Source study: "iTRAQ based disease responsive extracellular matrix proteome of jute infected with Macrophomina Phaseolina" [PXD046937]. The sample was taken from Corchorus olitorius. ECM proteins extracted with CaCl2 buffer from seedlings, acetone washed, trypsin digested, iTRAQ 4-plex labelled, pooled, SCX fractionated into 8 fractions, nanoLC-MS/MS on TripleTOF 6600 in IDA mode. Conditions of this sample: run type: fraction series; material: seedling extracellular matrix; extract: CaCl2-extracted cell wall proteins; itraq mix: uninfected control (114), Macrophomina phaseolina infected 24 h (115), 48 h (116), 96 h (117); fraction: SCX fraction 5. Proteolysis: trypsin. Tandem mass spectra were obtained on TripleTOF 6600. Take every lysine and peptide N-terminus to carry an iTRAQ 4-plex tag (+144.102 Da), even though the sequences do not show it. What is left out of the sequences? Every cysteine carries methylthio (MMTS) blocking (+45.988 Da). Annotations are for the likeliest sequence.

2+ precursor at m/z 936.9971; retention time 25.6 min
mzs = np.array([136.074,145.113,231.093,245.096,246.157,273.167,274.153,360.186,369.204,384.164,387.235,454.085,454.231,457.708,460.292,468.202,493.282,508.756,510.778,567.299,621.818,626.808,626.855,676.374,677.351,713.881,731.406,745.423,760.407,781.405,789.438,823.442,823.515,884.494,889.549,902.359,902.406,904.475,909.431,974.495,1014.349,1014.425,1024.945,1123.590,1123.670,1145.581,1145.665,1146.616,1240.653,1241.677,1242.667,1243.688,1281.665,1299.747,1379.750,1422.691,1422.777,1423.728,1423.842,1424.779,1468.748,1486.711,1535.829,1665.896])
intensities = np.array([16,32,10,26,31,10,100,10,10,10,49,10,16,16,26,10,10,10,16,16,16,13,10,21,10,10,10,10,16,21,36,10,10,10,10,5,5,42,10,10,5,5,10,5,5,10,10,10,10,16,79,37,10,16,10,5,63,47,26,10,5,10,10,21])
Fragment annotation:
- 460.29: y4
- 676.37: y6 +SE
- 789.44: y7 +I
- 904.48: y8 +D
- 1145.58: y10 +QI
- 1242.67: y11 +P
- 621.82: y11(2+)
- 1486.71: y13 +PM(ox)
- 274.15: b1 +E
- 387.24: b2 +I
- 1468.75: y13-H2O
- 1535.83: y14-CH4SO
- 246.16: a1
- 454.23: int(PQID)
- 1243.69: y11 13C
Proposed peptide: EIPM(ox)PQIDISEATLR - confident, 99%
Modified residues: oxidation on M4 | Formula: C78[13C]3H137N20[15N]O27S | Precursor error: +0.6 ppm | Share of listed intensity explained: 42% | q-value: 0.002 | Protein's organism: Corchorus olitorius | Order not fixed by the main ion series: P3-M4, Q6-I7, S10-E11, A12-R15